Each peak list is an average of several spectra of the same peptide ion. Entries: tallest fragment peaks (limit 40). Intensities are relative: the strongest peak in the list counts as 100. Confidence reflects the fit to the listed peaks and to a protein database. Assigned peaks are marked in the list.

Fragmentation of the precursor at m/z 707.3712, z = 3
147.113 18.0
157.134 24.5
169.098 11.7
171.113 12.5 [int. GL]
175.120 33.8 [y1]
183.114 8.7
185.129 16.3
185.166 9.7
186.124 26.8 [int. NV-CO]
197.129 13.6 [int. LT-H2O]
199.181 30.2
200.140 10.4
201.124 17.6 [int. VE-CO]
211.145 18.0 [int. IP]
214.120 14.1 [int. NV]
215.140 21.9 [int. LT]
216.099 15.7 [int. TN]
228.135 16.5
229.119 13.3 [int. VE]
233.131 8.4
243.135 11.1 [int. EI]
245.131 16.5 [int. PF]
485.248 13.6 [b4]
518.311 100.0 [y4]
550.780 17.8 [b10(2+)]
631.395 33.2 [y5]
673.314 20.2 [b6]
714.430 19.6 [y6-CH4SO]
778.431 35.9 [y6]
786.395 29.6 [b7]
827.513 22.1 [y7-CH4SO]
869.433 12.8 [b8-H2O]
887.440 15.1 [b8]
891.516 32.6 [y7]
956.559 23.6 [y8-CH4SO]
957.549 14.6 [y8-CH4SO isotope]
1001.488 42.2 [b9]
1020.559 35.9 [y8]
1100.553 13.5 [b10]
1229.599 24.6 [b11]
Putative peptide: VRNDMGLTNVEIM(+15.99)IPFVR
P(correct): 99%
Other possibilities: none
Molecular formula: C92H154N26O27S2 | Calculated monoisotopic mass: 2119.0918 Da | Matched intensity: 82% | Bond coverage: 11 of 17 | Order not fixed by the main ion series: V1-D4, M5-G6, P15-V17

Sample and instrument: The sample analysed here came from Escherichia coli. Method used for fragmentation: HCD.